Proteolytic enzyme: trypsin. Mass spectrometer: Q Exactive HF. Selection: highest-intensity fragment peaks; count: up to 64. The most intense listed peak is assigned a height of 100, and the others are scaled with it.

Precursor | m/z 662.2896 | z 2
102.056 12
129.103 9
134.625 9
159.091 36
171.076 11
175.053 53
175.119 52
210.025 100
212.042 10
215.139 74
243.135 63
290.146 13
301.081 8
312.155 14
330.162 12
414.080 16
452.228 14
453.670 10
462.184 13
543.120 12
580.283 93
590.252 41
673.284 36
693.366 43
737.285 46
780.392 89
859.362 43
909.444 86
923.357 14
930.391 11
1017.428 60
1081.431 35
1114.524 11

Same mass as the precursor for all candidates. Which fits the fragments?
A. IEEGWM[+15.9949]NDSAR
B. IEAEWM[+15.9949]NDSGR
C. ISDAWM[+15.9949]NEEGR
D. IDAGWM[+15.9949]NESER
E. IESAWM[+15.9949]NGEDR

E

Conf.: 90%
Labelled peaks: y1 +R = 175.119, y2 +D = 290.146, y5 +NGE = 590.252, y6 +M[+15.9949] = 737.285, y7 +W = 923.357, y7++ = 462.184, y9 +SA = 1081.431, b2 +IE = 243.135, b3 +S = 330.162, y6-CH4SO = 673.284, y7-CH4SO = 859.362, y7-NH3++ = 453.670, y9-CH4SO = 1017.428, b3-H2O = 312.155, a2 = 215.139, Imm-E = 102.056, Imm-W = 159.091